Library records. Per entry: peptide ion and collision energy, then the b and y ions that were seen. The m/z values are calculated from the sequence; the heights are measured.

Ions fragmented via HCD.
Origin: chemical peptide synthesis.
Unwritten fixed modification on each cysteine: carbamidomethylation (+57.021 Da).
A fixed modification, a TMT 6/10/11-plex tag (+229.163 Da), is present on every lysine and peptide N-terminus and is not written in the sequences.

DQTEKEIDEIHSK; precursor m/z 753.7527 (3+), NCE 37
300.687 18 y(3)++
345.197 33 b(1)+
357.229 4 y(4)++
376.276 32 y(1)+
421.750 2 y(5)++
463.308 80 y(2)+
473.256 10 b(2)+
530.806 10 b(5)++
574.303 7 b(3)+
595.327 39 b(6)++
600.367 58 y(3)+
651.869 12 b(7)++
703.346 13 b(4)+
709.382 100 b(8)++
713.451 18 y(4)+
773.904 74 b(9)++
778.956 11 y(9)++
830.446 28 b(10)++
842.493 34 y(5)+
843.477 14 y(10)++
894.001 4 y(11)++
898.975 17 b(11)++
942.491 7 b(12)++
957.520 19 y(6)+
958.030 11 y(12)++
1060.604 4 b(5)+
1070.604 10 y(7)+
1199.647 5 y(8)+
1417.757 11 b(8)+
1546.800 9 b(9)+
1659.884 5 b(10)+

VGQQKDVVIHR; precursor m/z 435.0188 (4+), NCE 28
175.119 32 y(1)+
213.135 5 y(3)++
262.669 5 y(4)++
312.178 14 y(2)+
329.239 14 b(1)+
386.260 18 b(2)+
425.262 59 y(3)+
500.321 23 b(5)++
514.319 27 b(3)+
524.330 55 y(4)+
548.345 27 y(7)++
557.835 100 b(6)++
607.369 36 b(7)++
612.375 9 y(8)++
623.399 9 y(5)+
656.903 9 b(8)++
738.426 14 y(6)+

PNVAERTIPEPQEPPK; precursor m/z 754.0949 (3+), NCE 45
285.694 4 y(3)++
376.276 100 y(1)+
441.266 22 b(2)+
448.761 12 b(6)++
473.328 70 y(2)+
499.285 4 b(7)++
540.334 26 b(3)+
555.827 3 b(8)++
570.381 65 y(3)+
611.371 21 b(4)+
668.875 7 b(10)++
699.424 5 y(4)+
717.401 3 b(11)++
740.414 21 b(5)+
781.430 5 b(12)++
896.515 5 b(6)+
924.535 9 y(6)+
997.563 3 b(7)+
1110.647 3 b(8)+
1150.631 4 y(8)+
1336.742 6 b(10)+

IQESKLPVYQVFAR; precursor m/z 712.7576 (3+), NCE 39
175.119 85 y(1)+
246.156 12 y(2)+
343.254 59 b(1)+
393.224 14 y(3)+
471.313 25 b(2)+
490.272 3 y(8)++
492.293 10 y(4)+
522.826 97 b(5)++
579.368 100 b(6)++
600.355 22 b(3)+
620.352 10 y(5)+
627.895 10 b(7)++
677.429 61 b(8)++
687.387 8 b(4)+
725.443 5 y(10)++
758.961 32 b(9)++
768.959 24 y(11)++
783.415 19 y(6)+
822.990 41 b(10)++
833.480 10 y(12)++
872.524 15 b(11)++
882.483 7 y(7)+
897.509 27 y(13)++
946.058 3 b(12)++
979.536 66 y(8)+
981.577 17 b(13)++
1044.645 3 b(5)+
1092.620 12 y(9)+
1157.729 3 b(6)+

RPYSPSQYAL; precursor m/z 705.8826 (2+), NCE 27
132.102 2 y(1)+
203.139 6 y(2)+
366.202 3 y(3)+
386.271 9 b(1)+
459.256 2 b(6)++
523.285 27 b(7)++
604.817 66 b(8)++
640.335 100 b(9)++
646.387 2 b(3)+
678.346 5 y(6)+
733.419 5 b(4)+
765.378 2 y(7)+
917.504 3 b(6)+
1025.494 3 y(9)+
1045.563 9 b(7)+
1208.626 4 b(8)+

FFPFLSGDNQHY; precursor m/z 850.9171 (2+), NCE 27
319.140 57 y(2)+
377.239 23 b(1)+
447.199 4 y(3)+
524.307 46 b(2)+
561.242 17 y(4)+
621.360 2 b(3)+
662.801 2 y(11)++
676.269 3 y(5)+
733.290 9 y(6)+
760.380 100 b(11)++
768.428 18 b(4)+
820.322 14 y(7)+
881.512 33 b(5)+
933.406 6 y(8)+
968.544 15 b(6)+
1025.566 4 b(7)+
1080.474 2 y(9)+
1140.593 29 b(8)+
1177.527 28 y(10)+
1254.636 17 b(9)+
1324.596 11 y(11)+
1382.694 68 b(10)+

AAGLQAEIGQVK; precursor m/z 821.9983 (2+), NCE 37
301.207 76 b(1)+
372.244 51 b(2)+
376.276 100 y(1)+
429.266 67 b(3)+
475.344 44 y(2)+
542.350 52 b(4)+
603.403 14 y(3)+
660.424 64 y(4)+
670.409 54 b(5)+
741.446 30 b(6)+
773.508 30 y(5)+
870.488 57 b(7)+
902.551 16 y(6)+
973.588 22 y(7)+
983.572 20 b(8)+
1040.594 11 b(9)+
1101.646 12 y(8)+
1168.652 16 b(10)+
1214.731 4 y(9)+
1267.721 8 b(11)+
1271.752 10 y(10)+
1342.789 10 y(11)+

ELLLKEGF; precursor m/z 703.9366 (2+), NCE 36
166.086 3 y(1)+
359.213 86 b(1)+
472.297 79 b(2)+
528.365 50 b(5)++
585.381 100 b(3)+
592.886 60 b(6)++
621.397 31 b(7)++
698.465 65 b(4)+
709.408 56 y(4)+
822.492 43 y(5)+
935.576 36 y(6)+
1048.660 38 y(7)+

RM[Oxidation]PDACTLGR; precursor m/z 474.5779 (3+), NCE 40
175.119 62 y(1)+
193.639 56 b(1)++
232.140 23 y(2)+
267.157 1 b(2)++
339.174 1 y(6)++
345.224 32 y(3)+
373.197 8 b(4)++
386.271 5 b(1)+
408.715 3 b(5)++
445.213 5 y(8)++
446.272 53 y(4)+
488.731 3 b(6)++
539.255 1 b(7)++
606.303 38 y(5)+
677.340 100 y(6)+
792.367 15 y(7)+
889.420 32 y(8)+

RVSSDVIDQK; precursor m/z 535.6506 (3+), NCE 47
193.639 4 b(1)++
286.690 1 b(3)++
330.206 2 b(4)++
376.276 19 y(1)+
386.271 5 b(1)+
387.719 100 b(5)++
437.253 4 b(6)++
493.795 1 b(7)++
504.334 20 y(2)+
551.309 4 b(8)++
619.361 16 y(3)+
659.404 1 b(4)+
732.445 4 y(4)+
774.431 29 b(5)+
873.499 3 b(6)+
1101.610 2 b(8)+

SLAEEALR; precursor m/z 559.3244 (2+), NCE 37
175.119 96 y(1)+
288.203 6 y(2)+
317.202 24 b(1)+
359.240 43 y(3)+
430.286 22 b(2)+
488.283 31 y(4)+
501.323 31 b(3)+
617.325 6 y(5)+
630.366 61 b(4)+
688.362 18 y(6)+
759.409 100 b(5)+
801.446 22 y(7)+
830.446 90 b(6)+
943.530 26 b(7)+